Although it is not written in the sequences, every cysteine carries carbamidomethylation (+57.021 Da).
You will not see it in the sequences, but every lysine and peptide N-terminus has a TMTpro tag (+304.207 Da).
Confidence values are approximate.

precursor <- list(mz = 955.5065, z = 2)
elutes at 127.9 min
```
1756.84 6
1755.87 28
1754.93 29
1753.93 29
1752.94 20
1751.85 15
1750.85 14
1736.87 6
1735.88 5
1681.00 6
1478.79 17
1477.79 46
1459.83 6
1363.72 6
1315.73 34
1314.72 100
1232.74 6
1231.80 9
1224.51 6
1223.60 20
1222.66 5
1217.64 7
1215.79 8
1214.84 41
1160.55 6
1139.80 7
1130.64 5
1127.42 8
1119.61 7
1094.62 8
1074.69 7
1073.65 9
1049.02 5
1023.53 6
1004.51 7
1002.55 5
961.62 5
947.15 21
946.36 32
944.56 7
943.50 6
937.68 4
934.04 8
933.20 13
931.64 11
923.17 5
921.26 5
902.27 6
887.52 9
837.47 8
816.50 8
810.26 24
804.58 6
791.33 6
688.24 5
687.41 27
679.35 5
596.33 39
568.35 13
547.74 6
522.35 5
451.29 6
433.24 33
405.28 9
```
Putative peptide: QYPGSWAEGTLQLR
ID confidence: almost certain
PTMs: only the fixed ones; Molecular formula: C80[13C]7H133N21[15N]2O25; Error: -1.8 ppm; Share of listed intensity explained: 53%; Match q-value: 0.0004; Protein match: Synaptotagmin-like protein 4 (SYTL4, Q96C24); Protein's organism: Homo sapiens; Neutral mass: 1908.998 Da
Annotation: {"y12": 1314.72, "y13": 1477.79, "b2": 596.33, "y12 13C": 1315.73, "b1": 433.24, "precursor-H2O++": 946.36, "y6": 687.41, "b8": 1223.60, "y13 13C": 1478.79, "a2": 568.35, "y8": 887.52, "y9": 1073.65, "a1": 405.28, "b7": 1094.62, "y7": 816.50, "b5": 837.47, "y9 13C": 1074.69, "y11": 1217.64, "b6": 1023.53, "y13-H2O": 1459.83, "b8 13C": 1224.51, "b13 13C": 1736.87, "b10-H2O": 1363.72, "y10": 1160.55, "b13": 1735.88, "y6 13C": 688.24}

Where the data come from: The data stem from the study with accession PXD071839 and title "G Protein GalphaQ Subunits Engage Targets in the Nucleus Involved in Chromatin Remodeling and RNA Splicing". Sample: Homo sapiens. Sample details: strain: HEK293A; material: cells; extract: streptavidin pulldown of biotinylated proteins; multiplexed conditions: Galphaq(Q209L)-TurboID, Galphaq(wild type)-TurboID, TurboID-CaaX control. Enzyme used for proteolysis: trypsin. The measurements used Orbitrap Fusion as the mass spectrometer and CID for fragmentation. MS2 resolution: low (0.5 m/z tolerance).